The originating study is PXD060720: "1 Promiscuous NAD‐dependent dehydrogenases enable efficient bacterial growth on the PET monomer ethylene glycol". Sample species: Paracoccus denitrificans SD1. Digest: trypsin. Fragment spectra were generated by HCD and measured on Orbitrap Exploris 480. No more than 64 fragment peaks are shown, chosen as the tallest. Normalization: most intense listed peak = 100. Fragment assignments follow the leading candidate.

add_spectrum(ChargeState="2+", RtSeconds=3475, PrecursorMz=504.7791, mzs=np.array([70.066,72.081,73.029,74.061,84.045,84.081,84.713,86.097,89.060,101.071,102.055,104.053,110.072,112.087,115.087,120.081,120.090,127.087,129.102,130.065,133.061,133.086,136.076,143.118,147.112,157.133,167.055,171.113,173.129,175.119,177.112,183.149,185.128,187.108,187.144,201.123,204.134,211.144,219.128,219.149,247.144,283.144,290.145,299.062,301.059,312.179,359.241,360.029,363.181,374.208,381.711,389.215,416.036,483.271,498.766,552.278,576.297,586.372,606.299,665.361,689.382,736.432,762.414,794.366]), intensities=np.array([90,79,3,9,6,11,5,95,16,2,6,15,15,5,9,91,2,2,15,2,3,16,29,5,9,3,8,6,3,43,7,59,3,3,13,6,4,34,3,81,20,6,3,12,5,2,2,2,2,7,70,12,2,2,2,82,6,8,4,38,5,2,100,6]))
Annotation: y1+ 175.119, y2+ 290.145, y3+ 389.215, y4+ 552.278, y5+ 665.361, y6+ 762.414, y6++ 381.711, b2+ 247.144, a2+ 219.149, internal PL-CO 183.149, internal PL 211.144, internal PLY 374.208, P immonium 70.066, V immonium 72.081, L/I immonium 86.097, R-NH3 immonium 112.087, F immonium 120.081, Y immonium 136.076
Top hit: VFPLYVDR (99%)
Mods: none
Monoisotopic mass: 1007.5440 Da
Error: -0.4 ppm
Share of listed intensity explained: 77%
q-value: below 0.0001
Protein match: NUDIX hydrolase (Pden_0635, A1AZQ3)
Order not shown by the fragments: V1-F2